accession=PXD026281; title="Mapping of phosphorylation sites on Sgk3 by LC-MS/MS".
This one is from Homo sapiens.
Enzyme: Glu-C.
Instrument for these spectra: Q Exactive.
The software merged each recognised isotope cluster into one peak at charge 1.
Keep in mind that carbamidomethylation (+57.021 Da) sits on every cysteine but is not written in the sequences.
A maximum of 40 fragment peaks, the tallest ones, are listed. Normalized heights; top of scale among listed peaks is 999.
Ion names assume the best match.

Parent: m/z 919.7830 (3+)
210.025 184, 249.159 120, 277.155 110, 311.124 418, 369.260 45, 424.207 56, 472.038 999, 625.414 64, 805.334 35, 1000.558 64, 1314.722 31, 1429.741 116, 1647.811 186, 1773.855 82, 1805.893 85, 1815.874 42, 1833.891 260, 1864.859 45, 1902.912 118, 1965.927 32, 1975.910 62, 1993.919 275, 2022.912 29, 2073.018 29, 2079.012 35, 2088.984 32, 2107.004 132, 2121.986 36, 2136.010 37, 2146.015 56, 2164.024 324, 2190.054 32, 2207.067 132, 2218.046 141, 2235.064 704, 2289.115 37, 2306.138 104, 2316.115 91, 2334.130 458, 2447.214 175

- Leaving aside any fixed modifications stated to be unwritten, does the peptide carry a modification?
  Modified: yes (dioxidation on W13).

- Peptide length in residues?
  22 residues in total.

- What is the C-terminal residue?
  Glutamate, written E.

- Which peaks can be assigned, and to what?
  311.124 [y2], 424.207 [y3], 369.260 [b3], 625.414 [b5], 1000.558 [b8], 1314.722 [b11], 1429.741 [b12], 1647.811 [b13], 1833.891 [b14], 1993.919 [b15], 2107.004 [b16], 2164.024 [b17], 2235.064 [b18], 2334.130 [b19], 2447.214 [b20], 1815.874 [b14-H2O], 1975.910 [b15-H2O], 2088.984 [b16-H2O], 2146.015 [b17-H2O], 2218.046 [b18-NH3], 2316.115 [b19-H2O], 1805.893 [a14], 1965.927 [a15], 2079.012 [a16], 2207.067 [a18], 2306.138 [a19], 249.159 [int. LY-CO], 277.155 [int. LY]

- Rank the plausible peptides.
  VIRKQPYDNTVDW[+31.9898]WCLGAVLYE 0.85